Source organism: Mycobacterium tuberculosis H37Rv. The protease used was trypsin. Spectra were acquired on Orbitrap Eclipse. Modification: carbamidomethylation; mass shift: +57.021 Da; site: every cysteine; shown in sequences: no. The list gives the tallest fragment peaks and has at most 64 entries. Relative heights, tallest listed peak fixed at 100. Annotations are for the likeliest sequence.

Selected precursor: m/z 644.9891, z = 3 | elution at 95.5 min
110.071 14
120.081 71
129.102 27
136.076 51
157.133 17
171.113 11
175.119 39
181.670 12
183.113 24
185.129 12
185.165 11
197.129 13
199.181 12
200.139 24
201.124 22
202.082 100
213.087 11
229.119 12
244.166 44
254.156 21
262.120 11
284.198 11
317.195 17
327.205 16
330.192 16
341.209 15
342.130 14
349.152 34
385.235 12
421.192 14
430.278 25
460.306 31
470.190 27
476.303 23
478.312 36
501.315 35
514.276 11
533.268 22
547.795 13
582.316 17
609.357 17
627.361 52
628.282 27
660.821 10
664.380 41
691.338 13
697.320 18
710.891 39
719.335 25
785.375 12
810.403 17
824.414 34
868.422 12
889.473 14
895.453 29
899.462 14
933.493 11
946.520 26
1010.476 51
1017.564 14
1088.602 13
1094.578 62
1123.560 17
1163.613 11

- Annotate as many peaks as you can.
  175.119 -> y1 +R, 317.195 -> y3 +AA, 430.278 -> y4 +I, 501.315 -> y5 +A, 664.380 -> y6 +Y, 824.414 -> y7 +C, 895.453 -> y8 +A, 1010.476 -> y9 +D, 1123.560 -> y10 +L, 697.320 -> b6, 810.403 -> b7 +L, 200.139 -> a2, 327.205 -> AIAA internal, 342.130 -> PDE internal, 470.190 -> PDEQ internal, 136.076 -> imm Y

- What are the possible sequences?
  QVPDEQLLDACYAIAAR 99%

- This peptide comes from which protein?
  Probable enoyl-CoA hydratase EchA12 (echA12, P9WNN7), residues 204 to 220.

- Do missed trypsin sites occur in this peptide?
  Count: 0.

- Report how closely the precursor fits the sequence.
  Error in ppm: +2.3 (calculated m/z 644.9876).